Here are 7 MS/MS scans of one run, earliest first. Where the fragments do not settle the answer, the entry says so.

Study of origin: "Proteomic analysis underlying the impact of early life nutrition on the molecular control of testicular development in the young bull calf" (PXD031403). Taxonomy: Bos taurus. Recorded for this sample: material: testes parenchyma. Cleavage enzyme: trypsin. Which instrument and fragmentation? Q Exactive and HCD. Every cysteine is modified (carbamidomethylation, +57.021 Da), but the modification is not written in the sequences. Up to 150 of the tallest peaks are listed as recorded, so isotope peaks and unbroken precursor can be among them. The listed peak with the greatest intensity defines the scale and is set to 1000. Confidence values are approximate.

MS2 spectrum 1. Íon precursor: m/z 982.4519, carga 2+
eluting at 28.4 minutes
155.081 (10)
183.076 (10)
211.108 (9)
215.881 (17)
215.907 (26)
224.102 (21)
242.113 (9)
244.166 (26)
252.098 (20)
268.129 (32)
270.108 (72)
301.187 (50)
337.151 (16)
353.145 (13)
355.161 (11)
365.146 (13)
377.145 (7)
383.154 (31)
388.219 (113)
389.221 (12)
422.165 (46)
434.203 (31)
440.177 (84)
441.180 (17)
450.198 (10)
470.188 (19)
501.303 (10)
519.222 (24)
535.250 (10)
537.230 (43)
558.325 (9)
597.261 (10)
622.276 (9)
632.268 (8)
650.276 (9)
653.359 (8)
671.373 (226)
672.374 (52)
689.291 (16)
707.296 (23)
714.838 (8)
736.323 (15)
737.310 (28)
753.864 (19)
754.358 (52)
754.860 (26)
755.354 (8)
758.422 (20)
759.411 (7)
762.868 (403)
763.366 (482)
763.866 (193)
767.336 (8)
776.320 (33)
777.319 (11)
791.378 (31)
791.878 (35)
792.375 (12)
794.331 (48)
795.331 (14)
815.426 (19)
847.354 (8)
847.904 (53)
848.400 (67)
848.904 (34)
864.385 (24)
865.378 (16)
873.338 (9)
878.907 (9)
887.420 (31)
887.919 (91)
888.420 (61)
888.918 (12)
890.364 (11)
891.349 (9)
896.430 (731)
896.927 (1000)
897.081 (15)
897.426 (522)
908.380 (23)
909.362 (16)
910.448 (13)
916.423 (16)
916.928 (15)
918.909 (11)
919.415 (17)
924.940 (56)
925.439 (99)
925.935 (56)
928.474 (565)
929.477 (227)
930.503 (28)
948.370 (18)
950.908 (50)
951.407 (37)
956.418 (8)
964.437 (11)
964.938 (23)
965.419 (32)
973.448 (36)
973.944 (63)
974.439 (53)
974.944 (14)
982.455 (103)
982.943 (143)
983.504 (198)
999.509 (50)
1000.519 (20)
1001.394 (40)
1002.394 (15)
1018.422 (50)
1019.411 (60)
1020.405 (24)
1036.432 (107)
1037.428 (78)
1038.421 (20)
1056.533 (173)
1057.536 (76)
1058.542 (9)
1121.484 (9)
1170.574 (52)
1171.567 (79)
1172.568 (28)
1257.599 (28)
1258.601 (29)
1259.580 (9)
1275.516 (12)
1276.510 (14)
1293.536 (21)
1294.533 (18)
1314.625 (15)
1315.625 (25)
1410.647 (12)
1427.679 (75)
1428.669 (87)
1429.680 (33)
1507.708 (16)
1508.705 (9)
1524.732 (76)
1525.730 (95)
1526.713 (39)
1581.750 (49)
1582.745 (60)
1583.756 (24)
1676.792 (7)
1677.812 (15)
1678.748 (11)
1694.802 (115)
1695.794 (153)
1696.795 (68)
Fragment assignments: 244.166 [y2] | 301.187 [y3] | 388.219 [y4] | 501.303 [y5] | 558.325 [y6] | 671.373 [y7] | 815.426 [y9] | 928.474 [y10] | 999.509 [y11] | 1056.533 [y12] | 1170.574 [y13] | 1257.599 [y14] | 1314.625 [y15] | 1427.679 [y16] | 1524.732 [y17] | 762.868 [y17 2+] | 1581.750 [y18] | 791.378 [y18 2+] | 1694.802 [y19] | 847.904 [y19 2+] | 896.430 [y20 2+] | 924.940 [y21 2+] | 270.108 [b3] | 383.154 [b4] | 440.177 [b5] | 537.230 [b6] | 650.276 [b7] | 707.296 [b8] | 794.331 [b9] | 908.380 [b10] | 1036.432 [b12] | 1293.536 [b15] | 653.359 [y7-H2O] | 1410.647 [y16-NH3] | 1507.708 [y17-NH3] | 753.864 [y17-H2O 2+] | 754.358 [y17-NH3 2+] | 1676.792 [y19-H2O] | 887.420 [y20-H2O 2+] | 887.919 [y20-NH3 2+] | 916.423 [y21-NH3 2+] | 252.098 [b3-H2O] | 365.146 [b4-H2O] | 422.165 [b5-H2O] | 519.222 [b6-H2O] | 632.268 [b7-H2O] | 689.291 [b8-H2O] | 776.320 [b9-H2O] | 890.364 [b10-H2O] | 891.349 [b10-NH3] | 948.370 [b11-NH3] | 1018.422 [b12-H2O] | 1019.411 [b12-NH3] | 1275.516 [b15-H2O] | 1276.510 [b15-NH3] | 242.113 [a3] | 355.161 [a4] | 973.448 [parent-H2O 2+] | 973.944 [parent-NH3 2+] | 982.455 [parent 2+] | 155.081 [int(GP)] | 211.108 [int(PP(ox))] | 268.129 [int(GPP(ox))] | 535.250 [int(PP(ox)GPP(ox)G)] | 389.221 [y4 isotope] | 441.180 [b5 isotope] | 672.374 [y7 isotope] | 754.860 [y17-NH3 2+ isotope] | 763.366 [y17 2+ isotope] | 763.866 [y17 2+ 2nd isotope] | 777.319 [b9-H2O isotope] | 791.878 [y18 2+ isotope] | 792.375 [y18 2+ 2nd isotope] | 795.331 [b9 isotope] | 848.400 [y19 2+ isotope] | 848.904 [y19 2+ 2nd isotope] | 888.420 [y20-NH3 2+ isotope] | 888.918 [y20-NH3 2+ 2nd isotope] | 896.927 [y20 2+ isotope] | 897.426 [y20 2+ 2nd isotope] | 916.928 [y21-NH3 2+ isotope] | 925.439 [y21 2+ isotope] | 925.935 [y21 2+ 2nd isotope] | 929.477 [y10 isotope] | 974.439 [parent-NH3 2+ isotope] | 974.944 [parent-NH3 2+ 2nd isotope] | 1000.519 [y11 isotope] | 1037.428 [b12 isotope] | 1057.536 [y12 isotope] | 1058.542 [y12 2nd isotope] | 1258.601 [y14 isotope] | 1294.533 [b15 isotope] | 1508.705 [y17-NH3 isotope] | 1525.730 [y17 isotope] | 1582.745 [y18 isotope] | 1583.756 [y18 2nd isotope] | 1695.794 [y19 isotope] | 1696.795 [y19 2nd isotope]
Sequences that fit:
#1 DGPP(ox)GPP(ox)GSNGAP(ox)GSP(ox)GISGPK (0.75)

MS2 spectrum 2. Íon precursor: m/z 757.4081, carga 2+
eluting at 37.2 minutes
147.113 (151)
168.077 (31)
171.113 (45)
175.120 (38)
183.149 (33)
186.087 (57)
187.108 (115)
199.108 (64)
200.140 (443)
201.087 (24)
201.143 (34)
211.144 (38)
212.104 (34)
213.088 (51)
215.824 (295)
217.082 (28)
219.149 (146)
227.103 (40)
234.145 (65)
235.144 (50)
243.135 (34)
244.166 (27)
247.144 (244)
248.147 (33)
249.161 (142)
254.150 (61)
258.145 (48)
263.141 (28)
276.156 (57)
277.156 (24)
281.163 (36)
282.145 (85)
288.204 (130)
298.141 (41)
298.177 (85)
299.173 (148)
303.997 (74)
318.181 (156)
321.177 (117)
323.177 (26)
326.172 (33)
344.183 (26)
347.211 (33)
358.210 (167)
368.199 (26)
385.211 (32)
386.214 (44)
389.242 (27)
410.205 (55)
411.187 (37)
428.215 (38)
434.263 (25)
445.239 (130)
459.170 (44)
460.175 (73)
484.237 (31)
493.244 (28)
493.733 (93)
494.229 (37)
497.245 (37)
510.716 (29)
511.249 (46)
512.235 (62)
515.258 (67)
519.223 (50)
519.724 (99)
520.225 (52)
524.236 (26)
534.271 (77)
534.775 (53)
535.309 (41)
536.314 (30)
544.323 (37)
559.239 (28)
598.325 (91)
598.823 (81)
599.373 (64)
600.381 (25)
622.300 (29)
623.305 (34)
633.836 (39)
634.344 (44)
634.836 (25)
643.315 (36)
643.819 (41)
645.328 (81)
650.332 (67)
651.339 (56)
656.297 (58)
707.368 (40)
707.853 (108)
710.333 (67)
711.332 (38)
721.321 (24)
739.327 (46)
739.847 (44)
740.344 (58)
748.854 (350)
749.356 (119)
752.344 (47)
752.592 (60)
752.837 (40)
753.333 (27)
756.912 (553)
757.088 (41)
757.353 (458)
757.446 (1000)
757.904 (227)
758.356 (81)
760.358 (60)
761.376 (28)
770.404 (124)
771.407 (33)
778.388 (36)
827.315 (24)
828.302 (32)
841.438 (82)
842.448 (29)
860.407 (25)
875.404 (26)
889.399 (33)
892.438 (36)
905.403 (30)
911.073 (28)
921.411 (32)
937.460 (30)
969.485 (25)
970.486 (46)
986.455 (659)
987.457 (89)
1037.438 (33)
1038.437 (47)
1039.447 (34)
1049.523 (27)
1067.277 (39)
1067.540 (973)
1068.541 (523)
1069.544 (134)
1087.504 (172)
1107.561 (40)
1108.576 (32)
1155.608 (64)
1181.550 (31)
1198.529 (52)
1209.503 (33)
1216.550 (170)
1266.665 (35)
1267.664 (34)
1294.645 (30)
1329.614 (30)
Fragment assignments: 147.113 [y1] | 358.210 [y3] | 445.239 [y4] | 770.404 [y7] | 841.438 [y8] | 970.486 [y9] | 1067.540 [y10] | 534.271 [y10 2+] | 598.325 [y11 2+] | 1266.665 [y12] | 633.836 [y12 2+] | 707.368 [y13 2+] | 247.144 [b2] | 318.181 [b3] | 1155.608 [b11] | 428.215 [y4-NH3] | 1049.523 [y10-H2O] | 219.149 [a2] | 756.912 [parent 2+] | 298.141 [int(PEA)] | 326.172 [int(PEV)] | 347.211 [int(FAK)] | 524.236 [int(PEAPE)] | 623.305 [int(PEAPEV)] | 248.147 [b2 isotope] | 534.775 [y10 2+ isotope] | 598.823 [y11 2+ isotope] | 771.407 [y7 isotope] | 842.448 [y8 isotope] | 1068.541 [y10 isotope] | 1069.544 [y10 2nd isotope] | 1267.664 [y12 isotope]
Sequences that fit:
#1 VFAKPEAPEVSPNK at M+1 (0.99)
Chemical formula: C69H109N17O21; Monoisotopic mass: 1511.7984 Da; Stretches of unproven order: P8-V10, P12-N13

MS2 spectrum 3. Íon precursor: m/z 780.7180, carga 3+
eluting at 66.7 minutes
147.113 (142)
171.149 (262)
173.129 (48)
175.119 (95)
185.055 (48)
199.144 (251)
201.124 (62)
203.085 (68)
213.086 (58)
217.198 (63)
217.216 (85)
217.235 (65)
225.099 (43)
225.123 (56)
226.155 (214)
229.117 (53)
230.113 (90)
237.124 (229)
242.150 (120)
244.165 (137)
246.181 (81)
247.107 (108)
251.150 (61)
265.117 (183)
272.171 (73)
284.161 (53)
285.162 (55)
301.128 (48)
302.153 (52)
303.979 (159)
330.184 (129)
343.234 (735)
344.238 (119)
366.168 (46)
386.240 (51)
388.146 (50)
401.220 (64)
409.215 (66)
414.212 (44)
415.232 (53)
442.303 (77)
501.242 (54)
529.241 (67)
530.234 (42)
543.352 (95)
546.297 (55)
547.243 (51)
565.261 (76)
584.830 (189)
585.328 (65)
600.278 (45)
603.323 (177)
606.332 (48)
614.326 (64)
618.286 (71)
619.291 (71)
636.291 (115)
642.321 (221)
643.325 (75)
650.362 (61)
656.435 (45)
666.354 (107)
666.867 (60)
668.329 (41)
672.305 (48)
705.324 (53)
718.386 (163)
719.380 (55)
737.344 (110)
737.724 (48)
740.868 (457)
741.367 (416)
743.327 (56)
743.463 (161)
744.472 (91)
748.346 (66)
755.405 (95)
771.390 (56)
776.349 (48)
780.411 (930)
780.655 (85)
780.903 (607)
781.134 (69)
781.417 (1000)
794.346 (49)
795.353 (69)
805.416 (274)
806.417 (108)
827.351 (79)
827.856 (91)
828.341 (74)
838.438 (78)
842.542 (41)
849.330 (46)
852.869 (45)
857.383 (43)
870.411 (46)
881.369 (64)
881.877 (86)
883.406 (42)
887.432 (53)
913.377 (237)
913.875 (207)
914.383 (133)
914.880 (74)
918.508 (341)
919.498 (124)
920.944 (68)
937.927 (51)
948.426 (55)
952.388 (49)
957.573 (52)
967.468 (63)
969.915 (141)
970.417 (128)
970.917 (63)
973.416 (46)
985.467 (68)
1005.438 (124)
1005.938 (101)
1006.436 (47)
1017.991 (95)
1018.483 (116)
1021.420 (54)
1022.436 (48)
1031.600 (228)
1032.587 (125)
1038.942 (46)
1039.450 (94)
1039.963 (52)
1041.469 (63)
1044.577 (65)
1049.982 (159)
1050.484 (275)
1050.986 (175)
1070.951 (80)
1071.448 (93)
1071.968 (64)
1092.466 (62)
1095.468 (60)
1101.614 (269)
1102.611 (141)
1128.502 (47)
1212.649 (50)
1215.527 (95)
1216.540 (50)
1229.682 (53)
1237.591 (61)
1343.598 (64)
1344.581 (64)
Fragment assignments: 246.181 [y2] | 343.234 [y3] | 442.303 [y4] | 543.352 [y5] | 656.435 [y6] | 743.463 [y7] | 842.542 [y8] | 957.573 [y9] | 1044.577 [y10] | 1101.614 [y11] | 1229.682 [y12] | 265.117 [b2] | 366.168 [b3] | 565.261 [b5] | 636.291 [b6] | 952.388 [b9] | 1039.450 [b10] | 1212.649 [y12-NH3] | 606.332 [y12-H2O 2+] | 247.107 [b2-H2O] | 547.243 [b5-H2O] | 618.286 [b6-H2O] | 705.324 [b7-H2O] | 1021.420 [b10-H2O] | 1092.466 [b11-H2O] | 237.124 [a2] | 230.113 [int(AAS)] | 388.146 [int(ASND)] | 344.238 [y3 isotope] | 619.291 [b6-H2O isotope] | 744.472 [y7 isotope] | 1102.611 [y11 isotope]
Sequences that fit:
#1 TYTQAASNDSAQGSDVSLTVPKV at M+1 (0.99)
Chemical formula: C98H159N27O39; Monoisotopic mass: 2338.1288 Da; Stretches of unproven order: T1-Y2, Q4-A5, S7-D9, K22-V23

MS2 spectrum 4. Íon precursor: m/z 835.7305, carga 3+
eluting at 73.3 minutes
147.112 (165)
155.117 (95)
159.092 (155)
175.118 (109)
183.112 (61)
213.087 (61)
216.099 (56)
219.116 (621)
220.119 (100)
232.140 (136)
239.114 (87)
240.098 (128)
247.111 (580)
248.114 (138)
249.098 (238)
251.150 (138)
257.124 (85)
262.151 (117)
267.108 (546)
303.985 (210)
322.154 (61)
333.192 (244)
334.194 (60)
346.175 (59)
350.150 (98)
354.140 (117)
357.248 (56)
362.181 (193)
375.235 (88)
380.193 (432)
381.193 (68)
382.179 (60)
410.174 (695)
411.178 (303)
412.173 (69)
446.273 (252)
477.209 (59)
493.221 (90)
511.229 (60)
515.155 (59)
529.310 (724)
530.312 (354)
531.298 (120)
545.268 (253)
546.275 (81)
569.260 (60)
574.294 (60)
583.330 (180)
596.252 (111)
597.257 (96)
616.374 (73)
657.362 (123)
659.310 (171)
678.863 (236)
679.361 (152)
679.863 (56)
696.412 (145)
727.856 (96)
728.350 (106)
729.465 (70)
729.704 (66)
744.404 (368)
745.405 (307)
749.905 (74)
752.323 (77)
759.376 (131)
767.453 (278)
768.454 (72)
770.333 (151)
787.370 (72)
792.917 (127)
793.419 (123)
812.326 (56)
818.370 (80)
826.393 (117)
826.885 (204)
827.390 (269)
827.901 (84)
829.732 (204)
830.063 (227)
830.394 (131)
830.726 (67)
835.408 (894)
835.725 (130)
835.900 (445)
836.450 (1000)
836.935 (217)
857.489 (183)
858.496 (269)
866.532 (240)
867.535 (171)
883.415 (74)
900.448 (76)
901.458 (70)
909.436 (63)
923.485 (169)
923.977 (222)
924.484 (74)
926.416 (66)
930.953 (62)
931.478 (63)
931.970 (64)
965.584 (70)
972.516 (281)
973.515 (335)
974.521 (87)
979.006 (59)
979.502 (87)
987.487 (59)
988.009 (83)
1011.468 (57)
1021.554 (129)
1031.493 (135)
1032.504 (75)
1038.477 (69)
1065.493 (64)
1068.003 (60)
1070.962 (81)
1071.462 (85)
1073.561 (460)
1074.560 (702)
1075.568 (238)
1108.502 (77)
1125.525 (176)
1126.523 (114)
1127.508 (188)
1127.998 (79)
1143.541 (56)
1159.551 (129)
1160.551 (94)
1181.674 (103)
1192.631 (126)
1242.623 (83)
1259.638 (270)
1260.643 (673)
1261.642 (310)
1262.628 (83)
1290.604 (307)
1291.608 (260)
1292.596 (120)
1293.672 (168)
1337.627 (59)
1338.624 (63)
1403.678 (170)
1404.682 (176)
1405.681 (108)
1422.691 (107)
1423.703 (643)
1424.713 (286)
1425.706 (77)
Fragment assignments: 175.118 [y1] | 262.151 [y2] | 375.235 [y3] | 446.273 [y4] | 583.330 [y5] | 696.412 [y6] | 767.453 [y7] | 866.532 [y8] | 965.584 [y9] | 1181.674 [y11] | 792.917 [y15 2+] | 923.485 [y18 2+] | 988.009 [y19 2+] | 1068.003 [y20 2+] | 257.124 [b2] | 979.006 [y19-H2O 2+] | 979.502 [y19-NH3 2+] | 239.114 [b2-H2O] | 240.098 [b2-NH3] | 354.140 [b3-NH3] | 829.732 [parent-H2O 3+] | 768.454 [y7 isotope] | 793.419 [y15 2+ isotope] | 830.063 [parent-H2O 3+ isotope] | 830.394 [parent-H2O 3+ 2nd isotope] | 830.726 [parent-H2O 3+ 3rd isotope] | 867.535 [y8 isotope]
Sequences that fit:
#1 QQNCQ(deam)GGFSSTQDTVVALHALSR (0.50)
#2 QQN(deam)CQGGFSSTQDTVVALHALSR (0.15)
#3 QQNCQGGFSSTQ(deam)DTVVALHALSR (0.15)
These differ only in where the modification sits.

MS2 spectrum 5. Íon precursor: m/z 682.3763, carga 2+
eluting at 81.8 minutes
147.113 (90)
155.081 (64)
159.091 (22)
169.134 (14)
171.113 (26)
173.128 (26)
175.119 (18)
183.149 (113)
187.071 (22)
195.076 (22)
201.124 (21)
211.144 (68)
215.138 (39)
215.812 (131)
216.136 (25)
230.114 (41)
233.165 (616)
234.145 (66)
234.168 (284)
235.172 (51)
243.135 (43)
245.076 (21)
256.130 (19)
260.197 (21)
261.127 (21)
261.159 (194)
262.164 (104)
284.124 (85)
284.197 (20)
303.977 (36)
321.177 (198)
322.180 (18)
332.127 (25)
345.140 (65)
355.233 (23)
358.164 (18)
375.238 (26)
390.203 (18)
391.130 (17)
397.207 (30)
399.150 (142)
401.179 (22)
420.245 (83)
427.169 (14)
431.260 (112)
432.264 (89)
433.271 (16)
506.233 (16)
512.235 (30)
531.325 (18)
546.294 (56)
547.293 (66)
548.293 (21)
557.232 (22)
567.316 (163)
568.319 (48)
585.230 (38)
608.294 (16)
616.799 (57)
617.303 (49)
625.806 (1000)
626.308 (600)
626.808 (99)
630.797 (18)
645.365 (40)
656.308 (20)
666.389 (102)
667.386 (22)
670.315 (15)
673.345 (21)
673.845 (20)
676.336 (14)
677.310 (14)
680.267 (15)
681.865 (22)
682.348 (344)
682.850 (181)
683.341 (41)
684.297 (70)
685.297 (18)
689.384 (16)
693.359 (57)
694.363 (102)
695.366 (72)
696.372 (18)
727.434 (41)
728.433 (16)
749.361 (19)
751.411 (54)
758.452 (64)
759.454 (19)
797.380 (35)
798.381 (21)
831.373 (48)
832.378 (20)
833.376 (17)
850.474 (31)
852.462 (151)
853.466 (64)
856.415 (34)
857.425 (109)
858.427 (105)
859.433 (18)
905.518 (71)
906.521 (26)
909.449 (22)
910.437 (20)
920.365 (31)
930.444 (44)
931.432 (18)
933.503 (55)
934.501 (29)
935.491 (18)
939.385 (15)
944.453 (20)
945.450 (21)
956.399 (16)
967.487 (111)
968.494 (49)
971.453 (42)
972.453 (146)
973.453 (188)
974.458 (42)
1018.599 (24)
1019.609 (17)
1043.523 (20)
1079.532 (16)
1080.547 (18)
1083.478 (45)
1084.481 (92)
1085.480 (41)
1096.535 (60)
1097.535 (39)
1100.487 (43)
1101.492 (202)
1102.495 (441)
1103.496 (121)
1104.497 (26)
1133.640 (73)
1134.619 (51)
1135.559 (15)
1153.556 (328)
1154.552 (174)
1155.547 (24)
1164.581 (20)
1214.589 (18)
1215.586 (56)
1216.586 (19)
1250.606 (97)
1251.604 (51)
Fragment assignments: 175.119 [y1] | 375.238 [y3] | 531.325 [y5] | 645.365 [y6] | 758.452 [y7] | 905.518 [y8] | 1018.599 [y9] | 1133.640 [y10] | 567.316 [y10 2+] | 230.114 [b2] | 345.140 [b3] | 759.454 [y7 isotope] | 906.521 [y8 isotope] | 1019.609 [y9 isotope]
Sequences that fit:
#1 TQDLFLNGVSLR at M+1 (0.80)

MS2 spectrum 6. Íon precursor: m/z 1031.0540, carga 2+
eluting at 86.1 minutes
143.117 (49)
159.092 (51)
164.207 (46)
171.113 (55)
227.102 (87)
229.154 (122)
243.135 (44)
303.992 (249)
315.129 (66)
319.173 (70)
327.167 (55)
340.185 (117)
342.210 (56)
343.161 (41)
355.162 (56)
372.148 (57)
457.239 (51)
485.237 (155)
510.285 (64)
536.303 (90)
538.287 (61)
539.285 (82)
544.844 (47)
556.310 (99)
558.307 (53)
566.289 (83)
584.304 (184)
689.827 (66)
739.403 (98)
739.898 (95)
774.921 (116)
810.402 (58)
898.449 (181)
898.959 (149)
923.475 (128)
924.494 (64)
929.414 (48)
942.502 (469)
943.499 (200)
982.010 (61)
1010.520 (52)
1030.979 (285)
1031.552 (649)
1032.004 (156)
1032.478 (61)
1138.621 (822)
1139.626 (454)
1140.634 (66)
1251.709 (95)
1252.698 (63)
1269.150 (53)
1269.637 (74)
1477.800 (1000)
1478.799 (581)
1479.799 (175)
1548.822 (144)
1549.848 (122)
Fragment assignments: 319.173 [y3] | 942.502 [y10] | 1138.621 [y12] | 1251.709 [y13] | 1477.800 [y15] | 739.403 [y15 2+] | 774.921 [y16 2+] | 171.113 [b2] | 584.304 [b7] | 810.402 [b9] | 923.475 [b10] | 924.494 [y10-H2O] | 566.289 [b7-H2O] | 143.117 [a2] | 556.310 [a7] | 227.102 [int(PE)] | 243.135 [int(EL)] | 315.129 [int(N(deam)GAA)] | 340.185 [int(PEL)] | 343.161 [int(VN(deam)GA)] | 539.285 [int(PVPTSG)] | 739.898 [y15 2+ isotope] | 943.499 [y10 isotope] | 1139.626 [y12 isotope] | 1140.634 [y12 2nd isotope] | 1478.799 [y15 isotope] | 1479.799 [y15 2nd isotope]
Sequences that fit:
#1 GIVN(deam)GAAPELPVPTSGPLAGSR (0.85)
Chemical formula: C90H149N25O30; Monoisotopic mass: 2060.0902 Da; Stretches of unproven order: G1-I2, V3-A6, P8-E9, P11-V12, P13-A19, G20-R22

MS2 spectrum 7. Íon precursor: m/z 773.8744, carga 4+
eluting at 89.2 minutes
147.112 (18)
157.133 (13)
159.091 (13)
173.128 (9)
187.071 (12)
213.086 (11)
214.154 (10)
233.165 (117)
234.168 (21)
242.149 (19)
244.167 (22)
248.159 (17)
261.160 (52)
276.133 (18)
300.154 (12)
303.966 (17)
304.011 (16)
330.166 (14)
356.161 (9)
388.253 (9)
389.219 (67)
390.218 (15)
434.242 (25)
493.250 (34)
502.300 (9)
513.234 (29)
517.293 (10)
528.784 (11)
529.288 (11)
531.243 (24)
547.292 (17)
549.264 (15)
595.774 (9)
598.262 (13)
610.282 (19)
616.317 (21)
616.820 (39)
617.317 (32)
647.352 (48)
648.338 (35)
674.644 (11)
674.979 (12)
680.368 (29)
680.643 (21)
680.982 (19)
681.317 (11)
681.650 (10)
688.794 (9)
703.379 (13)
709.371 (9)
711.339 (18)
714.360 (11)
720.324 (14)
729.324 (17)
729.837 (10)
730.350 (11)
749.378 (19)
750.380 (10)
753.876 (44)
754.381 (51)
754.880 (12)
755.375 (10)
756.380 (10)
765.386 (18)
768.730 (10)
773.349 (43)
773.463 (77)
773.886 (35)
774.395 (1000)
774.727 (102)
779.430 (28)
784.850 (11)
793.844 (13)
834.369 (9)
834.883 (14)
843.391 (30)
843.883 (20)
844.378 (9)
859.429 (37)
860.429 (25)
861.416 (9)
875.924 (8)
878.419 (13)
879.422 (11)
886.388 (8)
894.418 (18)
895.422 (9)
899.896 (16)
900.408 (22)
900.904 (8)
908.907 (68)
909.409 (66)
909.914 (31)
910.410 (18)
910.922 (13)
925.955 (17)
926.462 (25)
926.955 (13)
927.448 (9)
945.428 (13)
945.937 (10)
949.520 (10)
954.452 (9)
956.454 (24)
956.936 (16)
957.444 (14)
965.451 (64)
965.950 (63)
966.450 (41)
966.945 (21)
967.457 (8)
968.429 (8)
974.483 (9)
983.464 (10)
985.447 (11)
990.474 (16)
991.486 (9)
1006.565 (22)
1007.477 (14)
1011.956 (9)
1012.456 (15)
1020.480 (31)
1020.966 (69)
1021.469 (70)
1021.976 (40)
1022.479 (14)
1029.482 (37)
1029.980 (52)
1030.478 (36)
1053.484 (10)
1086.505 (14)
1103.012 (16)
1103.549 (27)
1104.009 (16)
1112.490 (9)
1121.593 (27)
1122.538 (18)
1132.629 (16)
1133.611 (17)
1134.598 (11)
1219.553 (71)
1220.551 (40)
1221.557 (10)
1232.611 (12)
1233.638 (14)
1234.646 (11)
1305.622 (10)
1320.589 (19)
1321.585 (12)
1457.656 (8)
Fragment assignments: 647.352 [y5] | 859.429 [y7] | 753.876 [y12 2+] | 925.955 [y16 2+] | 990.474 [y17 2+] | 714.360 [b6] | 926.462 [b8] | 983.464 [b9] | 1112.490 [b10] | 965.451 [b9-H2O] | 784.850 [b15-NH3 2+] | 159.091 [Imm-W] | 754.381 [y12 2+ isotope] | 754.880 [y12 2+ 2nd isotope] | 755.375 [y12 2+ 3rd isotope] | 860.429 [y7 isotope] | 966.450 [b9-H2O isotope] | 967.457 [b9-H2O 2nd isotope]
Sequences that fit:
#1 VKLEEDPDGEEGSSIPWNHLPDPEVFR at M+1 (0.85)
Chemical formula: C137H203N35O47; Monoisotopic mass: 3090.4571 Da; Stretches of unproven order: V1-D6, P7-D8, G12-I15, P16-L20, P21-D22, P23-R27